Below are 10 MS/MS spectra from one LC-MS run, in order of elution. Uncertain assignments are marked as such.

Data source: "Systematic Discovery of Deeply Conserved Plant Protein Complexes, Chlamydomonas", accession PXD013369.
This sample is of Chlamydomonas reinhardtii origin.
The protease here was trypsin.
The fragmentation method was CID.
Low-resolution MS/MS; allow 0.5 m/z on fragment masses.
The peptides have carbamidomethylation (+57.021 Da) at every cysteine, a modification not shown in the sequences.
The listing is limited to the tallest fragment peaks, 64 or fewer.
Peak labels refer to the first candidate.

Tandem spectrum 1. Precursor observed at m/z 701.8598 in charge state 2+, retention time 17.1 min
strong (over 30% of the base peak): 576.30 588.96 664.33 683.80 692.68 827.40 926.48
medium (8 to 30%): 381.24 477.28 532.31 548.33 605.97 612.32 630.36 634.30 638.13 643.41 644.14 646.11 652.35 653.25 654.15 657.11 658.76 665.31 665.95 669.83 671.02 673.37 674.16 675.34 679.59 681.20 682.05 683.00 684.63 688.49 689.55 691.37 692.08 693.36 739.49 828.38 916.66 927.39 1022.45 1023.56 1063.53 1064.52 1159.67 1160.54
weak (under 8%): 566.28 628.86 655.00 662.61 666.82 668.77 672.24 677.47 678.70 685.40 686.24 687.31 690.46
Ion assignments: 381.24 (y_3 +HPK), 664.33 (y_6 +PAD), 827.40 (y_7 +Y), 926.48 (y_8 +V), 1063.53 (y_9 +H), 532.31 (y_9++), 588.96 (y_10++ +I), 477.28 (b_4), 576.30 (b_5 +V), 739.49 (b_6 +Y), 1022.45 (b_9 +PAD), 628.86 (b_11++ +HP), 548.33 (a_5), 1159.67 (b_10 or y_10-NH3), 692.68 (prec-H2O++), 828.38 (y_7 iso1), 927.39 (y_8 iso1), 1023.56 (b_9 iso1), 1064.52 (y_9 iso1)
Candidate: PEIHVYPADHPK
ID confidence: firm
Chemical formula: C65H95N17O18
Matched intensity: 40%
Bond coverage: 7 of 11
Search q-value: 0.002
Taxon: Chlamydomonas reinhardtii
Observed mass: 1401.705 Da

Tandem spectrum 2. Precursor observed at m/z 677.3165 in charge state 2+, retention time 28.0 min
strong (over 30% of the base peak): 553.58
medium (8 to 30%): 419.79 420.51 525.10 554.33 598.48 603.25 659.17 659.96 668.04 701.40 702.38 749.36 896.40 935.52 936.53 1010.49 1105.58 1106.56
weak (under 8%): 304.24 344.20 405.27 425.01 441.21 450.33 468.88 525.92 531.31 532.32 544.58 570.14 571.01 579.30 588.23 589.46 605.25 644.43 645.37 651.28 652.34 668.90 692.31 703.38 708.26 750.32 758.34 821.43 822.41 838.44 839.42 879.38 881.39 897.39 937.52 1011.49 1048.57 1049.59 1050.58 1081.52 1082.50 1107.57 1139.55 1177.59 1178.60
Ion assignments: 450.33 (y_4), 579.30 (y_5 +E), 692.31 (y_6 +I), 749.36 (y_7 +G), 896.40 (y_8 +F), 1010.49 (y_9 +N), 1081.52 (y_10 +A), 598.48 (y_11++ +N), 344.20 (b_4), 605.25 (b_6 +NF), 1106.56 (b_11), 879.38 (y_8-NH3), 1177.59 (y_11-H2O), 1178.60 (y_11-NH3), 441.21 (b_5-NH3), 588.23 (b_6-NH3), 645.37 (b_7-NH3), 758.34 (b_8-NH3), 750.32 (y_7 iso1), 897.39 (y_8 iso1), 1011.49 (y_9 iso1), 1082.50 (y_10 iso1), 1107.57 (b_11 iso1)
Candidate: SANANFGIEDSTK
ID confidence: firm
Chemical formula: C56H88N16O23
Matched intensity: 28%
Bond coverage: 9 of 12
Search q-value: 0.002
Taxon: Chlamydomonas reinhardtii
Observed mass: 1352.618 Da

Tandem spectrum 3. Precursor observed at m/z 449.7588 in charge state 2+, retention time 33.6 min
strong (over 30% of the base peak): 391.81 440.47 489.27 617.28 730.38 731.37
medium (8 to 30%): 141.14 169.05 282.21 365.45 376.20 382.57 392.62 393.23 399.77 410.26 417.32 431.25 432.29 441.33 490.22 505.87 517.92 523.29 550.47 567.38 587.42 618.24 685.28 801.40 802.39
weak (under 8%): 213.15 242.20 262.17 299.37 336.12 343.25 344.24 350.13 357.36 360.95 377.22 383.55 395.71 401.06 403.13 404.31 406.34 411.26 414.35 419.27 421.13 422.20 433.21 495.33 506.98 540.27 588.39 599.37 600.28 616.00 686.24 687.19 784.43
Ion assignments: 262.17 (y_2 +SR), 376.20 (y_3 +N), 489.27 (y_4 +L), 617.28 (y_5 +Q), 730.38 (y_6 +L), 801.40 (y_7 +A), 169.05 (b_2 +PA), 282.21 (b_3 +L), 410.26 (b_4 +Q), 523.29 (b_5 +L), 599.37 (y_5-H2O), 600.28 (y_5-NH3), 784.43 (y_7-NH3), 393.23 (b_4-NH3), 141.14 (a_2), 495.33 (a_5), 440.47 (prec-H2O++), 377.22 (y_3 iso1), 411.26 (b_4 iso1), 490.22 (y_4 iso1), 618.24 (y_5 iso1), 731.37 (y_6 iso1), 802.39 (y_7 iso1)
Candidate: PALQLNSR
ID confidence: firm
Chemical formula: C38H67N13O12
Matched intensity: 57%
Bond coverage: 6 of 7
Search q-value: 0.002
Taxon: Chlamydomonas reinhardtii
Observed mass: 897.503 Da

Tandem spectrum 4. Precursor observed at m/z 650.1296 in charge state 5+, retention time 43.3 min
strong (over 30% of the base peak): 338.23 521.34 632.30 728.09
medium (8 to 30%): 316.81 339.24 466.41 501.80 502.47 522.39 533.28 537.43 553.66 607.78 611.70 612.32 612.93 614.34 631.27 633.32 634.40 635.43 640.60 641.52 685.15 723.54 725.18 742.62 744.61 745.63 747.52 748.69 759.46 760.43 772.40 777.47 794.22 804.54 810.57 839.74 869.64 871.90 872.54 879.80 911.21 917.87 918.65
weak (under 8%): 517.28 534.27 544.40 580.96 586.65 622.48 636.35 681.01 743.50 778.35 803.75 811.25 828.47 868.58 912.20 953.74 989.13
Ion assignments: 338.23 (y_2 +YR), 744.61 (y_13++), 794.22 (y_14++ +V), 911.21 (y_16++ +PH), 748.69 (y_20+++), 517.28 (b_4), 632.30 (b_5 +D), 316.81 (b_5++), 466.41 (b_8++ +PSD), 501.80 (b_9++ +A), 537.43 (b_10++ +A), 631.27 (b_12++ +ST), 879.80 (b_16++ or b_24+++), 633.32 (b_5 iso1)
Candidate: HELHDPSDAASTYPHVTVLRPLQAVGDYR at M+2
ID confidence: firm
Chemical formula: C143H218N42O45
Matched intensity: 27%
Bond coverage: 10 of 28
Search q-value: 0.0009
Taxon: Chlamydomonas reinhardtii
Observed mass: 3245.612 Da (M+2 peak)

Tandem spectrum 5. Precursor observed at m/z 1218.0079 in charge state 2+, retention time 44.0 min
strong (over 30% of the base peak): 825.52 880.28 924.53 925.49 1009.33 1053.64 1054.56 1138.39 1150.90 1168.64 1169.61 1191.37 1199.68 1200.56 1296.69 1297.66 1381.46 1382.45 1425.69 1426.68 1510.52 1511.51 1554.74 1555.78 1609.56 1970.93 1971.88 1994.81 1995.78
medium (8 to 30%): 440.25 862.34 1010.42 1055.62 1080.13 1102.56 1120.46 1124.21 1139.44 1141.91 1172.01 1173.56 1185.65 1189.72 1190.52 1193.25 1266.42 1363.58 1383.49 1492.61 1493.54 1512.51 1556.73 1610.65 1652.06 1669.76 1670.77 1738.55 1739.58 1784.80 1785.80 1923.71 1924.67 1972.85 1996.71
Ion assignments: 880.28 (y_9), 1009.33 (y_10 +E), 1138.39 (y_11 +E), 1266.42 (y_12 +Q), 1381.46 (y_13 +D), 1510.52 (y_14 +E), 1609.56 (y_15 +V), 1738.55 (y_16 +E), 1923.71 (y_18 +GQ), 1994.81 (y_19 +A), 440.25 (b_4), 825.52 (b_8), 924.53 (b_9 +V), 1053.64 (b_10 +E), 1168.64 (b_11 +D), 1296.69 (b_12 +Q), 1425.69 (b_13 +E), 1554.74 (b_14 +E), 1669.76 (b_15 +D), 1784.80 (b_16 +D), 1970.93 (b_18 +GE), 862.34 (y_9-H2O), 1120.46 (y_11-H2O), 925.49 (b_9 iso1), 1010.42 (y_10 iso1), 1054.56 (b_10 iso1), 1139.44 (y_11 iso1), 1169.61 (b_11 iso1), 1297.66 (b_12 iso1), 1382.45 (y_13 iso1), 1426.68 (b_13 iso1), 1511.51 (y_14 iso1), 1555.78 (b_14 iso1), 1610.65 (y_15 iso1), 1670.77 (b_15 iso1), 1739.58 (y_16 iso1), 1924.67 (y_18 iso1), 1971.88 (b_18 iso1), 1995.78 (y_19 iso1)
Candidate: QVLVAGQEVEDQEEDDGEEGGSD at M+1
ID confidence: tentative
Other possibilities: VQLVAGQEVEDQEEDDGEEGGSD at M+1 (tentative)
The peaks leave doubt about the order of one residue pair.
Observed mass: 2434.001 Da (M+1 peak)

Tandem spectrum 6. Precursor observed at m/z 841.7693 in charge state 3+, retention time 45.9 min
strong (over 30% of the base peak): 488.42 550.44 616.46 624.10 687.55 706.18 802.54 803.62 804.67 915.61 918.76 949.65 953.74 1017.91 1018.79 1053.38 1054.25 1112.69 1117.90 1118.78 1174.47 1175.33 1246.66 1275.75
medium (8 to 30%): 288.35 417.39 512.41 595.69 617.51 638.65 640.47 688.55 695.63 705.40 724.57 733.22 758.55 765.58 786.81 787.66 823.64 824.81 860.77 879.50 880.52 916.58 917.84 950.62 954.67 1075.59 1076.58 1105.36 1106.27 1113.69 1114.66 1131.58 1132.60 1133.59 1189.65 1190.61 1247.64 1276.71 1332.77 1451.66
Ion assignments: 288.35 (y_2 +LR), 417.39 (y_3 +E), 488.42 (y_4 +A), 616.46 (y_5 +Q), 687.55 (y_6 +A), 802.54 (y_7 +D), 915.61 (y_8 +L), 1075.59 (y_9 +C), 1132.60 (y_10 +G), 1189.65 (y_11 +G), 595.69 (y_11++), 1246.66 (y_12 +G), 624.10 (y_12++), 705.40 (y_13++ +Y), 786.81 (y_14++ +Y), 1105.36 (y_21++), 512.41 (b_6), 640.47 (b_7 +K), 949.65 (b_10 +PVI), 1112.69 (b_11 +Y), 1275.75 (b_12 +Y), 638.65 (b_12++), 1332.77 (b_13 +G), 695.63 (b_14++ +G), 860.77 (b_17++ +GCL), 953.74 (b_19++ +DA), 1017.91 (b_20++ +Q), 1053.38 (b_21++ +A), 1117.90 (b_22++ +E), 1174.47 (b_23++ +L), 617.51 (y_5 iso1), 688.55 (y_6 iso1), 803.62 (y_7 iso1), 916.58 (y_8 iso1), 950.62 (b_10 iso1), 1113.69 (b_11 iso1), 1133.59 (y_10 iso1), 1190.61 (y_11 iso1), 1247.64 (y_12 iso1), 1276.71 (b_12 iso1)
Candidate: ALQGAAKPVIYYGGGCLDAQAELR at M+2
ID confidence: firm
Chemical formula: C111H177N31O34S
Matched intensity: 66%
Bond coverage: 17 of 23
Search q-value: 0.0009
Observed mass: 2522.286 Da (M+2 peak)

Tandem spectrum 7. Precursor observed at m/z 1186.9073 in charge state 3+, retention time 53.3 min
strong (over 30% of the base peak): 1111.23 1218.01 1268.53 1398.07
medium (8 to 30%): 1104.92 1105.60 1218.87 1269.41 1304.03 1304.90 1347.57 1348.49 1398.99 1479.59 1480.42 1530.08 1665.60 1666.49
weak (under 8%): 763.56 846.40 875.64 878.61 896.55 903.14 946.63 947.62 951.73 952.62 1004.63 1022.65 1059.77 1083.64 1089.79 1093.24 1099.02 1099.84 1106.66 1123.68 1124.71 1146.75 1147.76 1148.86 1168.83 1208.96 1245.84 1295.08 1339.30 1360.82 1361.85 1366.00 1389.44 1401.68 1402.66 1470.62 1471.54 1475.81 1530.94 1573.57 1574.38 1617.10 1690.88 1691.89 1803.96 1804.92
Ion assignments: 875.64 (y_7), 946.63 (y_8 +A), 1059.77 (y_9 +L), 1146.75 (y_10 +S), 1245.84 (y_11 +V), 1360.82 (y_12 +D), 1475.81 (y_13 +D), 903.14 (y_16++ +IN[+0.9840]T), 952.62 (y_17++ +V), 1218.01 (y_22++), 1268.53 (y_23++ +T), 1304.03 (y_24++ +A), 1347.57 (y_25++ +S), 1398.07 (y_26++ +T), 1479.59 (y_27++ +Y), 1530.08 (y_28++ +T), 1665.60 (y_31++ +PSS), 1111.23 (y_31+++), 1022.65 (b_10), 1123.68 (b_11 +T), 1104.92 (y_31-H2O+++), 1105.60 (b_11-H2O), 947.62 (y_8 iso1), 1106.66 (b_11-H2O iso1), 1124.71 (b_11 iso1), 1147.76 (y_10 iso1), 1361.85 (y_12 iso1)
Candidate: LNPSSTYTSATPM[+15.9949]SAEVIN[+0.9840]TDDVSLATFTEHLK at M+1
ID confidence: good
Chemical formula: C153H241N37O58S
Matched intensity: 62%
Bond coverage: 17 of 32
Taxon: Chlamydomonas reinhardtii
Observed mass: 3557.700 Da (M+1 peak)

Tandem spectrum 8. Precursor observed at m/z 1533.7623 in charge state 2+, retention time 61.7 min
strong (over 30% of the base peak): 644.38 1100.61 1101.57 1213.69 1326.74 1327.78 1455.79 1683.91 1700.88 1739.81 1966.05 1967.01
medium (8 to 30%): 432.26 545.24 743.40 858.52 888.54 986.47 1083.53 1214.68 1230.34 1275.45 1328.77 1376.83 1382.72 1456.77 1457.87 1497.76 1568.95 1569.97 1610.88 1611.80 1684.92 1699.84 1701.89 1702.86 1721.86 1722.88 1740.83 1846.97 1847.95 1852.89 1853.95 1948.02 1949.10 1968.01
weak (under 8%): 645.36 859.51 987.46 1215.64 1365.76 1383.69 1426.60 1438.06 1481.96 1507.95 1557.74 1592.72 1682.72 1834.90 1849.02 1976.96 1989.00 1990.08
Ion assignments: 432.26 (y_3 +CPR), 545.24 (y_4 +I), 644.38 (y_5 +V), 743.40 (y_6 +V), 858.52 (y_7 +D), 1100.61 (y_9 +NQ), 1213.69 (y_10 +L), 1326.74 (y_11 +L), 1455.79 (y_12 +E), 1568.95 (y_13 +L), 1683.91 (y_14 +D), 1846.97 (y_15 +Y), 1376.83 (y_23++), 888.54 (b_8), 1382.72 (b_12), 1497.76 (b_13 +D), 1610.88 (b_14 +L), 1739.81 (b_15 +E), 1852.89 (b_16 +L), 1966.05 (b_17 +L), 1083.53 (y_9-NH3), 1365.76 (b_12-NH3), 1592.72 (b_14-H2O), 1721.86 (b_15-H2O), 1722.88 (b_15-NH3), 1834.90 (b_16-H2O), 1948.02 (b_17-H2O), 986.47 (y_8 or b_9-NH3), 645.36 (y_5 iso1), 859.51 (y_7 iso1), 1101.57 (y_9 iso1), 1214.68 (y_10 iso1), 1327.78 (y_11 iso1), 1383.69 (b_12 iso1), 1456.77 (y_12 iso1), 1569.97 (y_13 iso1), 1611.80 (b_14 iso1), 1684.92 (y_14 iso1), 1740.83 (b_15 iso1), 1847.95 (y_15 iso1), 1853.95 (b_16 iso1), 1949.10 (b_17-H2O iso1), 1967.01 (b_17 iso1)
Candidate: DVVQLYGLDSEYDLELLNQDVVICPR at M+1
ID confidence: firm
Chemical formula: C135H213N33O46S
Matched intensity: 82%
Bond coverage: 14 of 25
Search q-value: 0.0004
Taxon: Chlamydomonas reinhardtii
Observed mass: 3065.510 Da (M+1 peak)

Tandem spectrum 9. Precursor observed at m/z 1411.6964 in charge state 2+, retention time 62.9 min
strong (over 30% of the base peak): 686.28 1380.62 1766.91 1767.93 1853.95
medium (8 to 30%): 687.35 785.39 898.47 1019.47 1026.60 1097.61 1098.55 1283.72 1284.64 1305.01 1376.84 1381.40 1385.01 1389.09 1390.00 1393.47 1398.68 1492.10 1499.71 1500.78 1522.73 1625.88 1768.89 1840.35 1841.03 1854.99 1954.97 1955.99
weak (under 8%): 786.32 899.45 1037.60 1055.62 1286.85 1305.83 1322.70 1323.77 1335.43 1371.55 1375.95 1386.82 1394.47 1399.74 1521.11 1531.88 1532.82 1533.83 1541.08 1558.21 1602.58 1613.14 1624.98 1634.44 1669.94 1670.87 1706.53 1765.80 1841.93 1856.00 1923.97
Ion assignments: 686.28 (y_5), 785.39 (y_6 +V), 898.47 (y_7 +L), 1026.60 (y_8 +Q), 1097.61 (y_9 +A), 1283.72 (y_10 +W), 1398.68 (y_11 +D), 1499.71 (y_12 +T), 1669.94 (y_14 +GL), 1766.91 (y_15 +P), 1853.95 (y_16 +S), 1954.97 (y_17 +T), 1305.01 (y_23++), 1055.62 (b_10), 1322.70 (b_13 +PGL), 1923.97 (b_18), 1380.62 (y_11-H2O), 1037.60 (b_10-H2O), 687.35 (y_5 iso1), 786.32 (y_6 iso1), 899.45 (y_7 iso1), 1098.55 (y_9 iso1), 1284.64 (y_10 iso1), 1399.74 (y_11 iso1), 1500.78 (y_12 iso1), 1670.87 (y_14 iso1), 1767.93 (y_15 iso1), 1854.99 (y_16 iso1), 1955.99 (y_17 iso1)
Candidate: LVGFDFTSTSPGLTDWAQLVSYNFR at M+1
ID confidence: firm
Chemical formula: C131H189N31O39
Matched intensity: 62%
Bond coverage: 13 of 24
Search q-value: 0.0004
Taxon: Chlamydomonas reinhardtii
Observed mass: 2821.378 Da (M+1 peak)

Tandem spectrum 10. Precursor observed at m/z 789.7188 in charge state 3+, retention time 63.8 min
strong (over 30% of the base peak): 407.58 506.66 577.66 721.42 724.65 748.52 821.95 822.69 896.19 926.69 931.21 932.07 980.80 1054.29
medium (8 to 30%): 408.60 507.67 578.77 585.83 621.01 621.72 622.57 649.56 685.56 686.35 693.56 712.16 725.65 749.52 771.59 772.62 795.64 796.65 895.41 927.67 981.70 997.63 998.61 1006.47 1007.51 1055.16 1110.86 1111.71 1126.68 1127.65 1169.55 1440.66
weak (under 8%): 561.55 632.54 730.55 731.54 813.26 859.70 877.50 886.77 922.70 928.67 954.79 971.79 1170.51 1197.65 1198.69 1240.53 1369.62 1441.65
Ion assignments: 407.58 (y_3 +FLK), 506.66 (y_4 +V), 577.66 (y_5 +A), 724.65 (y_6 +F), 795.64 (y_7 +A), 926.69 (y_8 +M), 997.63 (y_9 +A), 1126.68 (y_10 +E), 1197.65 (y_11 +A), 649.56 (b_7), 748.52 (b_8 +V), 877.50 (b_9 +E), 1006.47 (b_10 +E), 1169.55 (b_11 +Y), 1240.53 (b_12 +A), 621.01 (b_12++), 1369.62 (b_13 +E), 685.56 (b_13++), 1440.66 (b_14 +A), 821.95 (b_16++ +MA), 980.80 (b_19++ +FAV), 1054.29 (b_20++ +F), 632.54 (b_7-NH3), 730.55 (b_8-H2O), 731.54 (b_8-NH3), 712.16 (b_14-H2O++), 813.26 (b_16-H2O++), 971.79 (b_19-H2O++), 895.41 (y_16++ or b_17++), 1110.86 (b_21++ or y_21-H2O++), 408.60 (y_3 iso1), 507.67 (y_4 iso1), 578.77 (y_5 iso1), 725.65 (y_6 iso1), 749.52 (b_8 iso1), 796.65 (y_7 iso1), 927.67 (y_8 iso1), 998.61 (y_9 iso1), 1007.51 (b_10 iso1), 1127.65 (y_10 iso1), 1170.51 (b_11 iso1), 1198.69 (y_11 iso1), 1441.65 (b_14 iso1)
Candidate: QGSYAAAVEEYAEAMAFAVFLK at M+1
ID confidence: firm
Chemical formula: C109H160N24O33S
Matched intensity: 61%
Bond coverage: 14 of 21
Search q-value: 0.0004
Taxon: Chlamydomonas reinhardtii
Observed mass: 2366.135 Da (M+1 peak)